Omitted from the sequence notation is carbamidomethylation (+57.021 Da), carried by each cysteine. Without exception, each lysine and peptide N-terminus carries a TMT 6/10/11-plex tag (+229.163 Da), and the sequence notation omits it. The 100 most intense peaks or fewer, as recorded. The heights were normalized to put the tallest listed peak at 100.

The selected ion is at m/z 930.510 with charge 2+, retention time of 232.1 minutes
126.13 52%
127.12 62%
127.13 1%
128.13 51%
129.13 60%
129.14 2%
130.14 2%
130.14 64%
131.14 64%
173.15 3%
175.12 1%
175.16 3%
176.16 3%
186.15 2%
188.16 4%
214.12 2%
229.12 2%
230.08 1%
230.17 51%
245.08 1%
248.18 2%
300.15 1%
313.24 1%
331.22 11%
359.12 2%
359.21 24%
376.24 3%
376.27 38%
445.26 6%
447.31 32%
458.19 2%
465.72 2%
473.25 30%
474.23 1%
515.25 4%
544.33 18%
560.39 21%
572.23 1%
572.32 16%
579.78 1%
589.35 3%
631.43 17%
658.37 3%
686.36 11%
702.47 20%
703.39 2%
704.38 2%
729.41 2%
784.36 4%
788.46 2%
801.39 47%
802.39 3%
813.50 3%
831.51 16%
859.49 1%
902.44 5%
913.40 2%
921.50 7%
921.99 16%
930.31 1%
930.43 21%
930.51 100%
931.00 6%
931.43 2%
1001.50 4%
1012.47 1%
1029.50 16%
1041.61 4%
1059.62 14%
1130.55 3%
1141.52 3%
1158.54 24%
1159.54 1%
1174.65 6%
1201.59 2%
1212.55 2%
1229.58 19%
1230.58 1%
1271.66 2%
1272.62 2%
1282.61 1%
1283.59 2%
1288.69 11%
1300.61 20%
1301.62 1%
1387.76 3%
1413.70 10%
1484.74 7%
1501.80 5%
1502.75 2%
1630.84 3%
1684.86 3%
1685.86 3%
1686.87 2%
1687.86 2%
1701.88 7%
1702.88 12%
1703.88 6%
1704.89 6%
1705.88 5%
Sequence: ENVNDEVEAALAK
P(correct): 99%
Lower-ranked matches: none
Modifications: only the fixed ones | Formula: C74[13C]8H136N18[15N]2O28 | Monoisotopic mass: 1859.0042 Da | Explained intensity: 89% | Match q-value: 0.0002 | Taxon: Chlamydomonas reinhardtii | Observed mass: 1859.005 Da
Peak labels: 376.27 y1+ +K; 447.31 y2+ +A; 560.39 y3+ +L; 631.43 y4+ +A; 702.47 y5+ +A; 831.51 y6+ +E; 1059.62 y8+ +EV; 1174.65 y9+ +D; 1288.69 y10+ +N; 1387.76 y11+ +V; 1501.80 y12+ +N; 359.21 b1+ +E; 473.25 b2+ +N; 572.32 b3+ +V; 686.36 b4+ +N; 801.39 b5+ +D; 1029.50 b7+ +EV; 1158.54 b8+ +E; 1229.58 b9+ +A; 1300.61 b10+ +A; 1413.70 b11+ +L; 1484.74 b12+ +A; 813.50 y6-H2O+; 1041.61 y8-H2O+; 1271.66 y10-NH3+; 784.36 b5-NH3+; 913.40 b6-NH3+; 1012.47 b7-NH3+; 1141.52 b8-NH3+; 1212.55 b9-NH3+; 1282.61 b10-H2O+; 1283.59 b10-NH3+; 331.22 a1+; 445.26 a2+; 544.33 a3+; 658.37 a4+; 1001.50 a7+; 1130.55 a8+; 1201.59 a9+; 1272.62 a10+; 921.50 precursor-H2O++; 921.99 precursor-NH3++; 930.51 precursor++; 214.12 int NV; 229.12 int EV; 230.08 int ND; 245.08 int DE; 300.15 int VEA; 359.12 int NDE; 458.19 int VNDE; 230.17 tag ion; 126.13 reporter; 127.12 reporter; 127.13 reporter; 128.13 reporter; 129.13 reporter; 129.14 reporter; 130.14 reporter; 130.14 reporter; 131.14 reporter; 802.39 b5+ 13C; 931.00 precursor++ 13C; 1159.54 b8+ 13C; 1230.58 b9+ 13C; 1301.62 b10+ 13C

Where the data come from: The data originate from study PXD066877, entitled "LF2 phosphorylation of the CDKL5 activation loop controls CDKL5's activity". The sample under study is from Chlamydomonas reinhardtii. Recorded for this sample: method: TMT 6-plex, Q Exactive Plus. The protease used was trypsin. Peptide fragmentation: HCD.